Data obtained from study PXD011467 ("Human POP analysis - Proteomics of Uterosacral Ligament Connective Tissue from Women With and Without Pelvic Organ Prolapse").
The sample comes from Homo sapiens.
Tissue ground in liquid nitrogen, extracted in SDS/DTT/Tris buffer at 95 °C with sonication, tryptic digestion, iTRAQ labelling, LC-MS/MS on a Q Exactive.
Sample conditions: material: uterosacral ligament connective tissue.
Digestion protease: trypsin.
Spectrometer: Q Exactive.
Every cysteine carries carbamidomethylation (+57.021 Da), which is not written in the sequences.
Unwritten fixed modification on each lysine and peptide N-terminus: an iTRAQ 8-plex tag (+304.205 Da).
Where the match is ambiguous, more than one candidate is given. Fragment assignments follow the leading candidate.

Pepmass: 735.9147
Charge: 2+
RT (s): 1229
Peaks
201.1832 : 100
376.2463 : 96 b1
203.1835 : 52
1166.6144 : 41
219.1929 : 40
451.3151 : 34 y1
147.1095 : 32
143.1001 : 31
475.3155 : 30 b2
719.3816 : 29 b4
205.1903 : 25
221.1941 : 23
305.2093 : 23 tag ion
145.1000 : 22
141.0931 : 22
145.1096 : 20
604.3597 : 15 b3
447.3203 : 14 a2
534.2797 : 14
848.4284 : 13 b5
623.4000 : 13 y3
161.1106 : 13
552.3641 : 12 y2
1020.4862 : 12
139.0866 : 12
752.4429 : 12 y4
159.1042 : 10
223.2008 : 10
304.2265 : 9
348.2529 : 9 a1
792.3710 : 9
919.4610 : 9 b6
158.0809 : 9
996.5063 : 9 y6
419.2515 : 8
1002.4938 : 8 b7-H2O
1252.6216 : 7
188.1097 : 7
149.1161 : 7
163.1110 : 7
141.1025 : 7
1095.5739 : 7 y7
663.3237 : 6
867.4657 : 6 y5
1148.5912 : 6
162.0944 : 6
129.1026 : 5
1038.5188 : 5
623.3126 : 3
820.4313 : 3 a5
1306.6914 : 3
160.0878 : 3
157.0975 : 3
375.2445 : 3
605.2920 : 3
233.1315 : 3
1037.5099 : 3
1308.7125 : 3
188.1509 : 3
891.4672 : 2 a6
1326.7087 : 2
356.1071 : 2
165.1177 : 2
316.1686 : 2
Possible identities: {"AVEDEATK": "99%"}
Molecular formula: C49[13C]14H107N15[15N]2O22 | Calculated mass: 1469.8187 Da | Precursor error: -2.6 ppm | Matched intensity: 36% | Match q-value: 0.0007 | Precursor neutral mass: 1469.815 Da | Residues the ladder does not order: none